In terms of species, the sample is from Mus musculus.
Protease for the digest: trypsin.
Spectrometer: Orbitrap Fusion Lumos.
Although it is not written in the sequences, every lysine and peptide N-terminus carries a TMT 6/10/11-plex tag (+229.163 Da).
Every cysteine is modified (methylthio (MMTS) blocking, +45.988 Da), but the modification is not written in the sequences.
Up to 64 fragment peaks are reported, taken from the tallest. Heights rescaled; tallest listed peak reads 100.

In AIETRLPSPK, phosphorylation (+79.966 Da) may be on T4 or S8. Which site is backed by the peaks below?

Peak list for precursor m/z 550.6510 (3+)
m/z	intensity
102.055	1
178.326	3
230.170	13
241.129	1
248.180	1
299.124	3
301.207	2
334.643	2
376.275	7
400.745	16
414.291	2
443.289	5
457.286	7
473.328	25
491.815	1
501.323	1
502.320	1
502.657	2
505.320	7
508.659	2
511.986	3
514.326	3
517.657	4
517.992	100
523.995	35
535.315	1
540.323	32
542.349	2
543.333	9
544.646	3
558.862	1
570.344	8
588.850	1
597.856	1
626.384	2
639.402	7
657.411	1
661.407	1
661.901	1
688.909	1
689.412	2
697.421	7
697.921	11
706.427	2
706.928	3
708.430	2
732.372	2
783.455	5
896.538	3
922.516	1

On the basis of b5++ at 400.745 and b6++ at 457.286, the site that fits is S8, not T4. The site is S8: AIETRLPS(ph)PK.

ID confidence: 0.99
Explained peaks: 517.99 prec-H3PO4+++, 540.32 b8-H3PO4++, 473.33 y2+, 400.75 b5++, 230.17 tag ion, 543.33 b3+, 505.32 y7-H3PO4++, 639.40 y4-H3PO4+, 457.29 b6++, 376.28 y1+, 783.46 b5-NH3+, 896.54 b6-NH3+, 544.65 prec-H2O+++, 626.38 y9-H3PO4++, 414.29 b2+, 301.21 b1+, 542.35 y3-H3PO4+, 588.85 b9-H3PO4++, 102.06 imm E